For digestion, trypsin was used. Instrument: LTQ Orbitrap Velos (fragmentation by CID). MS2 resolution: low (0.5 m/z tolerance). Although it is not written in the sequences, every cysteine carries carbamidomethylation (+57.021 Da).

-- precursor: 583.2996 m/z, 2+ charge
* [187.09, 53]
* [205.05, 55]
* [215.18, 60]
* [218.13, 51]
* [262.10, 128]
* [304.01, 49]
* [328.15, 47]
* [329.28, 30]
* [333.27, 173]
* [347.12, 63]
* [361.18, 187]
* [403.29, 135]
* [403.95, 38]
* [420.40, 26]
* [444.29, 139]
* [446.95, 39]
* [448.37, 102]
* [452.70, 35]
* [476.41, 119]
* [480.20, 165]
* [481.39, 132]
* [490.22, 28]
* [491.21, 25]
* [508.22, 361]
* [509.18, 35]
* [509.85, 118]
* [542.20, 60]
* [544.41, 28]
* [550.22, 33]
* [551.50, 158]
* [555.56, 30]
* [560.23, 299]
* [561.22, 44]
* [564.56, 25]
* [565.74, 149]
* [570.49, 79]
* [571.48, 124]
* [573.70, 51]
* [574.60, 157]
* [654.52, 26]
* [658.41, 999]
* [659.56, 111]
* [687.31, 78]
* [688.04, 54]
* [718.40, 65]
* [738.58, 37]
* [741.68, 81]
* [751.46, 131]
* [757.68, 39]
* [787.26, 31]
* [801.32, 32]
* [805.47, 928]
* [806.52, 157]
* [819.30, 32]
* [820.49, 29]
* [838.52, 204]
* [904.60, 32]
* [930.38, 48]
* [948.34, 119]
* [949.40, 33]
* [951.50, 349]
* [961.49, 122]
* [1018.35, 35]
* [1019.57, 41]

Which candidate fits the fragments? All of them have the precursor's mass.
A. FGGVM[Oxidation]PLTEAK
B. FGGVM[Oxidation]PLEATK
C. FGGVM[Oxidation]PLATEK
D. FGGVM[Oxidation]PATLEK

A, which is FGGVM[Oxidation]PLTEAK. Per candidate, the matched b and y ions number 22 for A, 18 for B, 18 for C and 17 for D.

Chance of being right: 0.99
Fragment ions:
- b(2)-H2O, 187.09
- b(2), 205.05
- y(2), 218.13
- b(3), 262.10
- a(4), 333.27
- y(3), 347.12
- b(4), 361.18
- y(7)++, 403.29
- y(4), 448.37
- y(8)++, 452.70
- a(5), 480.20
- b(5)-H2O, 490.22
- b(5), 508.22
- b(5) M+1, 509.18
- y(10)++, 509.85
- precursor-H2O++, 574.60
- y(6), 658.41
- y(6) M+1, 659.56
- b(7), 718.40
- b(8)-H2O, 801.32
- y(7), 805.47
- y(7) M+1, 806.52
- b(8), 819.30
- y(8), 904.60
- b(9)-H2O, 930.38
- b(9), 948.34
- b(9) M+1, 949.40
- y(9), 961.49
- b(10), 1019.57